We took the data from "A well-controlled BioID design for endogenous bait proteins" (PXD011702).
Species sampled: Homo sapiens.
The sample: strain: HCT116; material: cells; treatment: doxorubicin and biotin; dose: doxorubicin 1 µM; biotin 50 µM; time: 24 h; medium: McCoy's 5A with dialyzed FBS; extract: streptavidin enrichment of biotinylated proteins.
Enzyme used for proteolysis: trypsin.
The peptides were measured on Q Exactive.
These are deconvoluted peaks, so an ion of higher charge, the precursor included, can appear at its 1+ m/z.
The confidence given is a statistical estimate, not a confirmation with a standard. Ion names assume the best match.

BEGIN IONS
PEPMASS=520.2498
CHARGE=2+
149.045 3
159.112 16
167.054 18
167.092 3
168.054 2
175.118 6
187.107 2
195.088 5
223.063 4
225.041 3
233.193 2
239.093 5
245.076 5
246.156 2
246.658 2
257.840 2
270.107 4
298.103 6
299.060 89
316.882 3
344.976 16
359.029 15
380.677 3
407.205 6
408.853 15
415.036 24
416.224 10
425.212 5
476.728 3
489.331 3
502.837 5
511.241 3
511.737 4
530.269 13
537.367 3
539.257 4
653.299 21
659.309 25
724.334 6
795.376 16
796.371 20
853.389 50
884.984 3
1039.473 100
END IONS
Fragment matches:
159.11 a2
175.12 y1
187.11 b2
380.68 b8-H2O²⁺
416.22 y4
476.73 y9²⁺
511.24 precursor-H2O²⁺
511.74 precursor-NH3²⁺
530.27 y5
659.31 y6
796.37 y7
853.39 y8
Possible identities:
1. SVGHENPGSR, probability 99%
PTMs: none
Calculated mass: 1038.4843 Da
Share of listed intensity explained: 28%
Cleavages seen: 7 of 9
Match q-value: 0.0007
Protein match: Myeloid leukemia factor 1 (MLF1, P58340)
Organism: Homo sapiens
Neutral mass: 1038.485 Da
Order taken from the database: P7-S9